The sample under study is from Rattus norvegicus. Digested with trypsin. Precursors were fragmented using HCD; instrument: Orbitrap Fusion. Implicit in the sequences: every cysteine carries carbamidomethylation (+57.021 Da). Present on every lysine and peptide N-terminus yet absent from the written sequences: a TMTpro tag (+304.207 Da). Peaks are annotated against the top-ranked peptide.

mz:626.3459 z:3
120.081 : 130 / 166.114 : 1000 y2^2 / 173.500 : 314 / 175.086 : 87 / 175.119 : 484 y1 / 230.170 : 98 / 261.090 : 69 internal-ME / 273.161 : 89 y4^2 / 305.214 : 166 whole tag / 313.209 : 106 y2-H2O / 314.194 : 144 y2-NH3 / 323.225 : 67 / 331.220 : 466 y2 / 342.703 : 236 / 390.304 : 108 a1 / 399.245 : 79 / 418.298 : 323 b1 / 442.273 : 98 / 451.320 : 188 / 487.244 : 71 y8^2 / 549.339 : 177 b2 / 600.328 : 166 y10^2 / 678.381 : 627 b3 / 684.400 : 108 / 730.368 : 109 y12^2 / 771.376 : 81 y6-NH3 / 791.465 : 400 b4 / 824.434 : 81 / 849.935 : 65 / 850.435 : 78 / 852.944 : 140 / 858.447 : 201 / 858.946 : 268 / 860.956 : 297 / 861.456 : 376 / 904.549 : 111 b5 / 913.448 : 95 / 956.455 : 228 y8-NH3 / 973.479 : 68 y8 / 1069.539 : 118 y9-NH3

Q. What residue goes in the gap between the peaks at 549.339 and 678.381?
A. Between the peaks lies a gap of 129.042, matching glutamate (E), for which the residue mass is 129.043.

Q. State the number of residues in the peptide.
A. Number of residues: 13.

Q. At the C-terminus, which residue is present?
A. R, that is, arginine.

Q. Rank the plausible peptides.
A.
#1 IMELLGQNEVDRR | firm

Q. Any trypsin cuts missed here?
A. 1 missed: after R12.

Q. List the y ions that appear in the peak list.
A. y1, y2, y4, y8, y10 and y12.

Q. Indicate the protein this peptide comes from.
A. Uridine-cytidine kinase (Uck1, F7EXY3), residues 62 to 74.